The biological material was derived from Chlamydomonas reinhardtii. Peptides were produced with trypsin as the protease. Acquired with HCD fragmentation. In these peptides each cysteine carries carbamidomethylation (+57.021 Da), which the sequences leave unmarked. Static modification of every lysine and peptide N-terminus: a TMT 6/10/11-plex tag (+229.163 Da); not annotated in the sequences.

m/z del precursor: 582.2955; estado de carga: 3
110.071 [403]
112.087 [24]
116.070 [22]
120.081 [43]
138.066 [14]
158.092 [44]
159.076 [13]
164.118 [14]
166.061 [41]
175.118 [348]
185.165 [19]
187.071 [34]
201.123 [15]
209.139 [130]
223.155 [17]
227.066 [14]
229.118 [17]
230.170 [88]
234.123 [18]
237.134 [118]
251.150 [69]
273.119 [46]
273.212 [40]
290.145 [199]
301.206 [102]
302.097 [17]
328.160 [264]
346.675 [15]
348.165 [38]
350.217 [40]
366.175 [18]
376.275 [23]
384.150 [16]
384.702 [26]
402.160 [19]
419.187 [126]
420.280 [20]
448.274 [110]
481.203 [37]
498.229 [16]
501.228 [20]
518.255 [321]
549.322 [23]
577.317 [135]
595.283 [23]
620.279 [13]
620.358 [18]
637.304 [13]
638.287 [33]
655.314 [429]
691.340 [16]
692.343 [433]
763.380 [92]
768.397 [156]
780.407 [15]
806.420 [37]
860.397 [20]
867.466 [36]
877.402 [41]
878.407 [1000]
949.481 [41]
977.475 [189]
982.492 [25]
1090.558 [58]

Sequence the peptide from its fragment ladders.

Since the precursor at m/z 582.2955 has charge 3+, its neutral mass is 1743.865 Da.

y series | from C-terminus | start H2O + H+ (19.018):
y1 175.118: +156.100 = R
y2 290.145: +115.027 = D
y3 419.187: +129.042 = E
y4 518.255: +99.068 = V
y5 655.314: +137.059 = H
y6 768.397: +113.083 = L/I
y7 867.466: +99.069 = V
y8 982.492: +115.026 = D
How far from the last y ion to MH+? 762.38 = an unassigned stretch

b series from the N-terminal end, starting value H+ (1.007):
b1 301.206: +300.199 = A with the terminal +229.16
b2 448.274: +147.068 = F
b3 577.317: +129.043 = E
b4 692.343: +115.026 = D
b5 763.380: +71.037 = A
b6 878.407: +115.027 = D
b7 977.475: +99.068 = V
b8 1090.558: +113.083 = L/I

It matches AFEDADVIHVEDR, which is 1743.863 Da by calculation. Note that the steps do not separate L from I.

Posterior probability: 99%
Fragment assignments:
ion	m/z
y1	175.118
y2	290.145
y3	419.187
y4	518.255
y5	655.314
y5^2	328.160
y6	768.397
y6^2	384.702
y7	867.466
y8	982.492
b1	301.206
b2	448.274
b3	577.317
b4	692.343
b5	763.380
b6	878.407
b7	977.475
b8	1090.558
y1-17	158.092
y2-17	273.119
y3-17	402.160
y4-17	501.228
y5-18	637.304
y5-17	638.287
b6-18	860.397
a1	273.212
a2	420.280
a3	549.322
a7	949.481
int(DA-28)	159.076
int(DA)	187.071
int(VE-28)	201.123
int(HV-28)	209.139
int(IH-28)	223.155
int(VE)	229.118
int(HV)	237.134
int(IH)	251.150
int(DAD)	302.097
int(HVE-18)	348.165
int(VIH)	350.217
int(HVE)	366.175
int(HVED)	481.203
imm H	110.071
imm R-17	112.087
imm F	120.081
tag ion	230.170